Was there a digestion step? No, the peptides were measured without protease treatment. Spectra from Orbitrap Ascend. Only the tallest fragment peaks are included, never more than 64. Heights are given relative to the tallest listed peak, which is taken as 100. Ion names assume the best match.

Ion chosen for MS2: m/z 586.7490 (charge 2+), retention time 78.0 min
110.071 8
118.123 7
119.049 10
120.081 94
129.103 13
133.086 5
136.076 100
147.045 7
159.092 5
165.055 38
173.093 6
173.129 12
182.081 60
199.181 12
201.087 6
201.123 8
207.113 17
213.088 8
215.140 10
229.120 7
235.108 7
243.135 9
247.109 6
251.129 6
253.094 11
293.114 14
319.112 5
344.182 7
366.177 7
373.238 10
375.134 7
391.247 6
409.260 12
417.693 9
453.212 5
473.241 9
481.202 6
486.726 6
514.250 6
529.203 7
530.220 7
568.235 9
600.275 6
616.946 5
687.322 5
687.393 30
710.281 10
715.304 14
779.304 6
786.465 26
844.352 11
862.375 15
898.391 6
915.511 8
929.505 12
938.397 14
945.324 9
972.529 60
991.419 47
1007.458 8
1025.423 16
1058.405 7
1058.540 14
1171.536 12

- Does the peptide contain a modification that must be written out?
  Negative.

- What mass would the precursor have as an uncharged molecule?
  The value is 1171.483 Da, the product of (m/z − 1.00728) and 2.

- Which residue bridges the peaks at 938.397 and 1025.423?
  The residue matching the gap of 87.026 is serine (S), residue mass 87.032.

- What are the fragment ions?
  immonium H 110.071
immonium F 120.081
immonium Y 136.076
y1 182.081
int. DI-CO 201.123
a2 207.113
int. DI 229.120
b2 235.108
int. HD 253.094
y2-H2O 293.114
int. DIH 366.177
int. SDIH 453.212
int. DIHD 481.202
int. HDFE 529.203
b5 600.275
y5 710.281
b6 715.304
b7 862.375
y7 938.397
b8 991.419
y8 1025.423

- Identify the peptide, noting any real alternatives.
  #1 FSDIHDFEY | 0.99
Likely interfering peptide: AEGEVVQVRW (2+, m/z 586.81): b2 201.087, y5 687.393, y6 786.465, y7 915.511, y8 972.529